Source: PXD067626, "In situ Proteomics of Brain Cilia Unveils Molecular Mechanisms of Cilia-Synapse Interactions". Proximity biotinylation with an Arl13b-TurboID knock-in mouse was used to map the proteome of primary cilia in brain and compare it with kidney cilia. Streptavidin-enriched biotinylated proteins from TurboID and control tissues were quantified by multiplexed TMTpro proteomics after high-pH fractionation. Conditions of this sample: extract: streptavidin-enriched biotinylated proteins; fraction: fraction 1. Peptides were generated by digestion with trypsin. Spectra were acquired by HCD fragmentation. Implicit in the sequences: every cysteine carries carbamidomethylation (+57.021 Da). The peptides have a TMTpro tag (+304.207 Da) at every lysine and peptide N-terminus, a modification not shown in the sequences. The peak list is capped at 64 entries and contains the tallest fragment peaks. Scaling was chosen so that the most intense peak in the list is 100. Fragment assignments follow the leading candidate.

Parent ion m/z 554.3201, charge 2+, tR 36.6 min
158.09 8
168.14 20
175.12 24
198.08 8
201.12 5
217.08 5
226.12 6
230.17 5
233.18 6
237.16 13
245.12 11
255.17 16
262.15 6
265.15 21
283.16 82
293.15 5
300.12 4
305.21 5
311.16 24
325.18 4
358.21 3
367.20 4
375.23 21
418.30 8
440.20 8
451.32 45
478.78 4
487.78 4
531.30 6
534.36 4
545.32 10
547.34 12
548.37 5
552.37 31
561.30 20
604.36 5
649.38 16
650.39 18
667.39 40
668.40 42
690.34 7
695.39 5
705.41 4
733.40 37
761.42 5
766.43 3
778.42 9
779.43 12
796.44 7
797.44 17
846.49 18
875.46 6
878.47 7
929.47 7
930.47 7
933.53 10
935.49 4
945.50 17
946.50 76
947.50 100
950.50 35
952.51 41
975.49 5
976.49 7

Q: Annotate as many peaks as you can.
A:
175.12	y1+ +R
262.15	y2+ +S
375.23	y3+ +L
561.30	y5+ +GE
690.34	y6+ +E
418.30	b1+ +L
547.34	b2+ +E
604.36	b3+ +G
733.40	b4+ +E
846.49	b5+ +L
933.53	b6+ +S
158.09	y1-NH3+
245.12	y2-NH3+
358.21	y3-NH3+
705.41	a4+
545.32	parent-H2O++
305.21	cleaved tag

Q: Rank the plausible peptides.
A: LEGELSR
Confidence: 95%